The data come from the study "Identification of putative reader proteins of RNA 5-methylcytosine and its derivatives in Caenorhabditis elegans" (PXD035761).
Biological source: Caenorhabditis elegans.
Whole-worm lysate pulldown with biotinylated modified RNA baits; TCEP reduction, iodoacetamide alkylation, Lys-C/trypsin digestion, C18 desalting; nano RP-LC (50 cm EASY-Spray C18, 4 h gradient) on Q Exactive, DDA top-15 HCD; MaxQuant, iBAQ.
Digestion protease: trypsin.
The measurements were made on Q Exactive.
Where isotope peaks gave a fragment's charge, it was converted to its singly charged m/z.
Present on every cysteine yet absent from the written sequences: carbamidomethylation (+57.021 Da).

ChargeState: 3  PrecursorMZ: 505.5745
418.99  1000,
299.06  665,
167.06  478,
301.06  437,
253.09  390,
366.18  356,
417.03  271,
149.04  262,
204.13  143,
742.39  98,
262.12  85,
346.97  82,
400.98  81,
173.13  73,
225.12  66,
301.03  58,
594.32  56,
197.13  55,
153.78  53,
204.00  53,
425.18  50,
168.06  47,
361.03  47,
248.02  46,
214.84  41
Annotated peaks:
253.09  b2
366.18  b3
204.13  y2
594.32  y5
Ranked matches:
#1 DHIYNMFNYLGK (90%)
Modifications: none | Formula: C70H99N17O19S | Theoretical neutral mass: 1513.7024 Da | Protein match: Probable splicing factor, arginine/serine-rich 7 (rsp-7, O01159) | Position in protein: 24-35 | Taxon: Caenorhabditis elegans | Measured neutral mass: 1513.702 Da | Order taken from the database: D1-H2, Y4-F7, N8-L10, G11-K12